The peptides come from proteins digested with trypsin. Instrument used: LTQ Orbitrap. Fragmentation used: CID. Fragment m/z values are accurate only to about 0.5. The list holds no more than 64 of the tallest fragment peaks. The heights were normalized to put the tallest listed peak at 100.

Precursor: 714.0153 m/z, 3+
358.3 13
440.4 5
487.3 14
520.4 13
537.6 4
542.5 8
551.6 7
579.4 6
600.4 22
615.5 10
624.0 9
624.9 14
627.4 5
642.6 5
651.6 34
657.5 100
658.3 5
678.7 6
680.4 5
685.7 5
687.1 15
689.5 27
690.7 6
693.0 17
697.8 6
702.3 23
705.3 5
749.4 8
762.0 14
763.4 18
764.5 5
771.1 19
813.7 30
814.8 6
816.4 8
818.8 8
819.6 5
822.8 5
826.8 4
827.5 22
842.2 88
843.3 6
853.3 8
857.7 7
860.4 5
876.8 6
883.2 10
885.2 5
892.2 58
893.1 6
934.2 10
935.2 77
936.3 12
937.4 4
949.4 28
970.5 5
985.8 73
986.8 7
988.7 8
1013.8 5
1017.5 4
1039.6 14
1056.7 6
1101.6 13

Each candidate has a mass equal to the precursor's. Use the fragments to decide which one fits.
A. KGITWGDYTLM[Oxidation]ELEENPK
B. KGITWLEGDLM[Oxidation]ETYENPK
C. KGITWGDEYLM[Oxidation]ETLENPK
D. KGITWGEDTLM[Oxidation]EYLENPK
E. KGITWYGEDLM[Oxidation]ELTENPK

D
Series b and y, matched ions: 6 for A, 7 for B, 9 for C, 17 for D and 7 for E.

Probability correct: 99%
Peak assignments:
* 892.2 = b_15 2+
* 949.4 = b_16 2+
* 689.5 = b_12 2+
* 600.4 = y_5
* 827.5 = b_14 2+
* 771.1 = b_13 2+
* 763.4 = y_6
* 762.0 = b_13-H2O 2+
* 1039.6 = y_8
* 624.9 = b_11 2+
* 487.3 = y_4
* 520.4 = y_8 2+
* 1101.6 = b_10
* 358.3 = y_3
* 749.4 = y_12 2+
* 764.5 = y_6 M+1
* 970.5 = b_9-H2O
* 627.4 = y_10 2+